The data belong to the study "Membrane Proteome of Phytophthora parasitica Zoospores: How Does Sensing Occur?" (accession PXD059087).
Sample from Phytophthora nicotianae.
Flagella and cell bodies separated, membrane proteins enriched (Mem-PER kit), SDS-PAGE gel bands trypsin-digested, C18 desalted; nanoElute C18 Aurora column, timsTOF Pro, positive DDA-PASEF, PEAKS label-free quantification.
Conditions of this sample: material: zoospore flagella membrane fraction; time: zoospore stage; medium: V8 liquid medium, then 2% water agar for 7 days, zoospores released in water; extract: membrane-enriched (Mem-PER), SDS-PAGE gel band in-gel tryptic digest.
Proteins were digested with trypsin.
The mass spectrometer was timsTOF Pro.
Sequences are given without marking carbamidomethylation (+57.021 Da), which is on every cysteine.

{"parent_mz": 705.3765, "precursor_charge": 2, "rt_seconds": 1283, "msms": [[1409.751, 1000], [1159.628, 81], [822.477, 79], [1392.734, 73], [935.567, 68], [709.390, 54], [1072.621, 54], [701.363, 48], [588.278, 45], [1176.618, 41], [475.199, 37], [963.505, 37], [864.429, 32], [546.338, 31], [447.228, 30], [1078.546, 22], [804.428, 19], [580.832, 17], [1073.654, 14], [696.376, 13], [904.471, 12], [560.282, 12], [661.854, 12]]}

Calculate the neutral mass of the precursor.
1408.738 Da, obtained as 2 × (m/z − 1.00728).

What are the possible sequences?
#1 SYSHLLYVNVSK	confident, 99%

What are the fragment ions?
475.199	b4
546.338	y5
560.282	a5
588.278	b5
661.854	y11++
696.376	precursor-H2O++
701.363	b6
709.390	y6
822.477	y7
864.429	b7
935.567	y8
963.505	b8
1072.621	y9
1159.628	y10
1176.618	b10
1409.751	precursor

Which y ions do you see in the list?
y5, y6, y7, y8, y9, y10 and y11.

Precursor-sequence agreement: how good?
The theoretical m/z is 705.3748, which gives an error of +2.4 ppm.